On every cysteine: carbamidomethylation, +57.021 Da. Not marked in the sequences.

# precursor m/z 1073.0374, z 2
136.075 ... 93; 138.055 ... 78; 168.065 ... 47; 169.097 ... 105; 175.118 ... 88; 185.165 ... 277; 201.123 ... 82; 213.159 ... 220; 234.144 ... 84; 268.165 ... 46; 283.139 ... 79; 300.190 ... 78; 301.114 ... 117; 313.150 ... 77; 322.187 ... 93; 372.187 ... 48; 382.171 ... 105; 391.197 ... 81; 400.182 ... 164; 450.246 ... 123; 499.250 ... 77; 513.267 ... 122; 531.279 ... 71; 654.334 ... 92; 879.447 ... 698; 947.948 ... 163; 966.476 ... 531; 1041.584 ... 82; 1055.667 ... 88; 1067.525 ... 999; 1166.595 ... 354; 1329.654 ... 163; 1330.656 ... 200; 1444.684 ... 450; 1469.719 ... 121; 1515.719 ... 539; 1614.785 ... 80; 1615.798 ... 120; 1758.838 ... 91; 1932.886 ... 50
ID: VISSGSVAS(fo)YVTSPQGFQFR (probable, 90%)
Mods: formylation on S9
Error: +3.0 ppm
Explained intensity: 80%
From protein: Basement membrane-specific heparan sulfate proteoglycan core protein (HSPG2, P98160)
Location: 168-187
Measured neutral mass: 2144.060 Da
Residues the ladder does not order: V1-I2, G5-S6, P14-Q15, G16-F17
Labelled peaks:
175.118,y1
322.187,y2
450.246,y3
654.334,y5
879.447,y7
966.476,y8
1067.525,y9
1166.595,y10
1329.654,y11
1444.684,y12
1515.719,y13
1614.785,y14
1758.838,y16
213.159,b2
300.190,b3
531.279,b6
513.267,b6-H2O
185.165,a2
201.123,internal IS
283.139,internal PQG
313.150,internal SPQ
136.075,Imm-Y
1330.656,y11 isotope
1615.798,y14 isotope

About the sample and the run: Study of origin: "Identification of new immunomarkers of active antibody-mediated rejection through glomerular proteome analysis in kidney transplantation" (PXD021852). The sample comes from Homo sapiens. Sample conditions: material: laser-microdissected glomeruli from FFPE kidney allograft biopsy. Protease: trypsin. Instrument for these spectra: Orbitrap Fusion Lumos.